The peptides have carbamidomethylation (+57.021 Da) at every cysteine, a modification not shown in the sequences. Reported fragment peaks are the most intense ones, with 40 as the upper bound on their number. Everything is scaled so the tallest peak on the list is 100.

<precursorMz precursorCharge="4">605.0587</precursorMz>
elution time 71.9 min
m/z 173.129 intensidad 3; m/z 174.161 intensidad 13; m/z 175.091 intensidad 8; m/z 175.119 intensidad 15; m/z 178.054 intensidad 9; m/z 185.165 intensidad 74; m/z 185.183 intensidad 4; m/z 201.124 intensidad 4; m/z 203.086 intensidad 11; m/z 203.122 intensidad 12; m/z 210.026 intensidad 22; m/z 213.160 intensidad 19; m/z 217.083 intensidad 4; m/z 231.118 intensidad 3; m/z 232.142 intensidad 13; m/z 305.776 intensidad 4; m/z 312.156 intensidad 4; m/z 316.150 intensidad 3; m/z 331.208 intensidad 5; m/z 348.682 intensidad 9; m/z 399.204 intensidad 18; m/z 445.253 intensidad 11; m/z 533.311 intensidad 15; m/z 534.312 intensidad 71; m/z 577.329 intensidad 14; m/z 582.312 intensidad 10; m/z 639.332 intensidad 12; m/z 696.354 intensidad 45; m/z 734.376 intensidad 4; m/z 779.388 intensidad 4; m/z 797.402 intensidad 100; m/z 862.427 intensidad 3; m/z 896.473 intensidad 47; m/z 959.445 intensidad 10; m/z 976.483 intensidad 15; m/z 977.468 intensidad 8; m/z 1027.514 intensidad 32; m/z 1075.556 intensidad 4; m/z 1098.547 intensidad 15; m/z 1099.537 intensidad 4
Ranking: {"IVDTLKFEAGNMAMVTGGHNVGR": 0.99}
Formula: C103H169N31O32S2
Matched intensity: 70%
Bonds covered: 12 of 22
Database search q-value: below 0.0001
Species: Toxoplasma gondii
Observed mass: 2416.206 Da
Stretches of unproven order: I1-V2, D3-M12
Peaks accounted for:
ion	m/z
internal VT-28	173.13
internal MA-28	175.09
y1	175.12
a2	185.17
internal VT	201.12
internal MA	203.09
internal MV-28	203.12
b2	213.16
internal DT	217.08
internal MV	231.12
y2	232.14
internal VDT	316.15
y3	331.21
y7^2	348.68
y8^2	399.20
y4	445.25
y5	582.31
y6	639.33
y7	696.35
y8-18	779.39
y8	797.40
y9	896.47
y10	1027.51
y11	1098.55

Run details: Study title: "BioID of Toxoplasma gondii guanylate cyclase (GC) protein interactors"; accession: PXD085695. In terms of species, the sample is from Toxoplasma gondii RH. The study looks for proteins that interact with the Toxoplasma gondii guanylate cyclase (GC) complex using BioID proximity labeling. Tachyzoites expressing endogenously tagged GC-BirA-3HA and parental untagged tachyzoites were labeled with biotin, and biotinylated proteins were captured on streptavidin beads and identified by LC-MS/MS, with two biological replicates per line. Recorded for this sample: strain: RH; material: tachyzoites (purified from human foreskin fibroblasts); treatment: biotin 160 µM; time: 18 h; medium: D10 medium on human foreskin fibroblasts; extract: streptavidin pull-down of biotinylated proteins, on-bead trypsin digest. Protein cleavage by trypsin. Instrument of acquisition: Q Exactive.